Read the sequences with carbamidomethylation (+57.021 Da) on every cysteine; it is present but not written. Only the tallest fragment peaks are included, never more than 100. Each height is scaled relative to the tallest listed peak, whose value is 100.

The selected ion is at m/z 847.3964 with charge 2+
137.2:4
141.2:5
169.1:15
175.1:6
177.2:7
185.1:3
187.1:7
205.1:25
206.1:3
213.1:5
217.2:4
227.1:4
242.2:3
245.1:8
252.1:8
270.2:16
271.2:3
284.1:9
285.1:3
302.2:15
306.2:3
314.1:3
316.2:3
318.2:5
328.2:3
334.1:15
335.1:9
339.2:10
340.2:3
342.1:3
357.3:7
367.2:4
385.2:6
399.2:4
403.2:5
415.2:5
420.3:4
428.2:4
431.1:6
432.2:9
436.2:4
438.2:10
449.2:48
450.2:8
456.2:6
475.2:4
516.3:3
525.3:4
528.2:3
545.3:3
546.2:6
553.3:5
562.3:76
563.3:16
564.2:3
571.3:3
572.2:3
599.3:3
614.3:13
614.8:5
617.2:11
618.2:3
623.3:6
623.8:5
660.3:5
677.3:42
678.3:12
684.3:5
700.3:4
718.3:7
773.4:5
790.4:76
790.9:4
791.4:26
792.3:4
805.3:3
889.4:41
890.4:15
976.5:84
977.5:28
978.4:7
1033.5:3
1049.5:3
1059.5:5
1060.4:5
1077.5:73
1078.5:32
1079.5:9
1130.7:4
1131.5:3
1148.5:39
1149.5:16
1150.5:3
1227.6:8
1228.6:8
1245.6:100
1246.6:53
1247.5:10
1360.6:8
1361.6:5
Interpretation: FGEDPATSVLDINCR
Est. probability: 99%
Formula: C71H112N20O26S
Precursor error: +0.3 ppm
Bond coverage: 12 of 14
Measured neutral mass: 1692.778 Da
Stretches of unproven order: F1-G2, I12-N13
Peak labels: 1245.6 -> y11 | 976.5 -> y8 | 562.3 -> y4 | 790.4 -> y6 | 1077.5 -> y9 | 1246.6 -> y11 13C | 449.2 -> y3 or b4 | 677.3 -> y5 | 889.4 -> y7 | 1148.5 -> y10 | 1078.5 -> y9 13C | 977.5 -> y8 13C | 205.1 -> b2 | 563.3 -> y4 13C | 1149.5 -> y10 13C | 334.1 -> b3 | 890.4 -> y7 13C | 614.3 -> y11-H2O^2+ | 678.3 -> y5 13C | 617.2 -> b6 | 432.2 -> y3-NH3 | 335.1 -> y2 | 1227.6 -> b12-H2O or y11-H2O | 1360.6 -> y12 | 177.2 -> a2 | 187.1 -> b2-H2O | 718.3 -> b7 | 546.2 -> b5 | 175.1 -> y1 | 773.4 -> y6-NH3 | 1361.6 -> y12 13C | 318.2 -> y2-NH3 | 660.3 -> y5-NH3 | 1059.5 -> y9-H2O | 700.3 -> b7-H2O | 545.3 -> y4-NH3 | 528.2 -> b5-H2O | 316.2 -> b3-H2O | 599.3 -> b6-H2O | 805.3 -> b8 | 306.2 -> a3 | 618.2 -> b6 13C

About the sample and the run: Species of origin: Trichodesmium erythraeum IMS101. Conditions of this sample: strain: IMS101. For digestion, trypsin was used. For these measurements the instrument was Orbitrap Fusion. MS2 resolution: low (0.5 m/z tolerance).